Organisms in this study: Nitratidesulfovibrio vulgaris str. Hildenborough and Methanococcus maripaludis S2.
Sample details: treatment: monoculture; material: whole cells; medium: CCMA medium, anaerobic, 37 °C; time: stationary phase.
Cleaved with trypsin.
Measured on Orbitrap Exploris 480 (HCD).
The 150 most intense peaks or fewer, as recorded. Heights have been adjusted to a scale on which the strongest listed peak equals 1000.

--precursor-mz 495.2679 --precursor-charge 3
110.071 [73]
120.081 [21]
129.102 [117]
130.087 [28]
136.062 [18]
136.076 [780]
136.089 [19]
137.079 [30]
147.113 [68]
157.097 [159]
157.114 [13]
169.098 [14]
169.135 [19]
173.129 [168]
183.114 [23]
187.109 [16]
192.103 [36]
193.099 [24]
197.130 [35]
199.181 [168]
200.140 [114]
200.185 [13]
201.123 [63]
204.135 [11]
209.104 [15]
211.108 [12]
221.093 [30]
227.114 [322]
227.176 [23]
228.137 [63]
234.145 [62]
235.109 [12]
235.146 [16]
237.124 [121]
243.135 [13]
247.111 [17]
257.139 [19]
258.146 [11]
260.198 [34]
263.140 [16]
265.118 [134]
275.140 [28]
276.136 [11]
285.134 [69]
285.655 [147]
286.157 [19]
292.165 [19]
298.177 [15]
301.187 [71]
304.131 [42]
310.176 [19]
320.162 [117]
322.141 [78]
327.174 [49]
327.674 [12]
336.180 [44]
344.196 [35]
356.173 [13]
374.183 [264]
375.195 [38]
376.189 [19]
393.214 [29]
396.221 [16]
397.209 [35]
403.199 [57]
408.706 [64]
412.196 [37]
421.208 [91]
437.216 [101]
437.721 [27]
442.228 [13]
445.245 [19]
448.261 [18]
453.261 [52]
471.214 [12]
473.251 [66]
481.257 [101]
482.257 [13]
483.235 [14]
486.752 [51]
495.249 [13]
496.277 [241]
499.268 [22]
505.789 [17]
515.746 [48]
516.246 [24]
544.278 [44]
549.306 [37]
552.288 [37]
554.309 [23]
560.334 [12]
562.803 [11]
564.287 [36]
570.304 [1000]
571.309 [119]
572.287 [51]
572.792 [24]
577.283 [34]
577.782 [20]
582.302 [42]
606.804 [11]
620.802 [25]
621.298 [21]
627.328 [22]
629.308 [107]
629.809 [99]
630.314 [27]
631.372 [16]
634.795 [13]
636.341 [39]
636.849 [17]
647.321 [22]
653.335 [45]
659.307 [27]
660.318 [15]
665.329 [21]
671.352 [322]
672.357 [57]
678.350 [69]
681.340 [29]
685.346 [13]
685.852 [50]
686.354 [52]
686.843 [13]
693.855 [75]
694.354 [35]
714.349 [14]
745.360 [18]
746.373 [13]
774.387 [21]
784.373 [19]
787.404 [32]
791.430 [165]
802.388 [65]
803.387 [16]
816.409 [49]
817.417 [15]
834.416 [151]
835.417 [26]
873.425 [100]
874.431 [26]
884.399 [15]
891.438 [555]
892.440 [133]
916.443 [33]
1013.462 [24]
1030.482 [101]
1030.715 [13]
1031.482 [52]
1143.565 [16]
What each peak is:
y1 147.113
y2 310.176
y3 397.209
y4 544.278
y5 659.307
y6 787.404
y7 916.443
y8 1030.482
y8^2 515.746
y9 1143.565
y9^2 572.287
y10^2 629.308
y11^2 685.852
b2 227.176
y1-H2O 129.102
y1-NH3 130.087
y2-H2O 292.165
y8-NH3 1013.462
y10-NH3^2 620.802
a2 199.181
imm F 120.081
imm Y 136.076
imm Y 13C 137.079
a2 13C 200.185
y8^2 13C 516.246
y9^2 13C 572.792
y10-NH3^2 13C 621.298
y10^2 13C 629.809
y10^2 13C2 630.314
y11^2 13C 686.354
y8 13C 1031.482
Leading candidate: LININEKDFSYK
Assignment confidence: 99%
Runners-up: none found
Modifications: none
Molecular formula: C68H106N16O21
Monoisotopic mass: 1482.7718 Da
Explained intensity: 23%
Protein match: Cobyrinic acid a,c-diamide synthase:Cobyrinic acid a,c-diamide synthase CbiA (cbiA, Q6LX74)
Protein's organism: Methanococcus maripaludis
Measured neutral mass: 1482.782 Da
Residues the ladder does not order: none